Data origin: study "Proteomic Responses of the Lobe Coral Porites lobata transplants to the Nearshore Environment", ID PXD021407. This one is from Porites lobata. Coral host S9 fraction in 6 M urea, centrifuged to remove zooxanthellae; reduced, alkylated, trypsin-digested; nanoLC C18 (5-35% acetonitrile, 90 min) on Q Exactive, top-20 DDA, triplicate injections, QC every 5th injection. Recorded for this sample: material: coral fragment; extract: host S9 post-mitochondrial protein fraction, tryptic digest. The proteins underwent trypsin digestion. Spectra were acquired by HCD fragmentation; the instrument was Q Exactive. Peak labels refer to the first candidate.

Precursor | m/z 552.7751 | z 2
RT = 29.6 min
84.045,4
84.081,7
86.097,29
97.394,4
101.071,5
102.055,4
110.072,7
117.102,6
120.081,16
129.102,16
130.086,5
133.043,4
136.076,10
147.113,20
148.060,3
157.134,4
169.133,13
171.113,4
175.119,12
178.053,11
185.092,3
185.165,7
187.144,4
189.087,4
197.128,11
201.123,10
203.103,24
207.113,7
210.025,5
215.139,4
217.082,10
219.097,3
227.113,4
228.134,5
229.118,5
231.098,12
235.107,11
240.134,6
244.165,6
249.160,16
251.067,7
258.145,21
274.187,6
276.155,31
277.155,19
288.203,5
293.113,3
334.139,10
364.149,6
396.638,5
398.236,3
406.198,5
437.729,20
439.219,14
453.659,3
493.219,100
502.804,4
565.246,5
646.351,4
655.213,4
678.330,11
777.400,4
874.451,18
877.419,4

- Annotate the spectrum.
  147.113,y1 +K
565.246,y5
678.330,y6 +L
777.400,y7 +V
874.451,y8 +P
437.729,y8 2+
231.098,b2 +TE
129.102,y1-H2O
130.086,y1-NH3
203.103,a2
84.045,immonium E-H2O
84.081,immonium K-NH3
86.097,immonium L/I
102.055,immonium E

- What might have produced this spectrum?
  TEPVLSESDK
Posterior probability: 0.99
Alternative assignments: none

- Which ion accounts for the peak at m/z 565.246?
  m/z 565.246 is due to y5, that is, the last 5 residues (SESDK), charge 1+.

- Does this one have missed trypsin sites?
  Zero.

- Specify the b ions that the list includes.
  b2.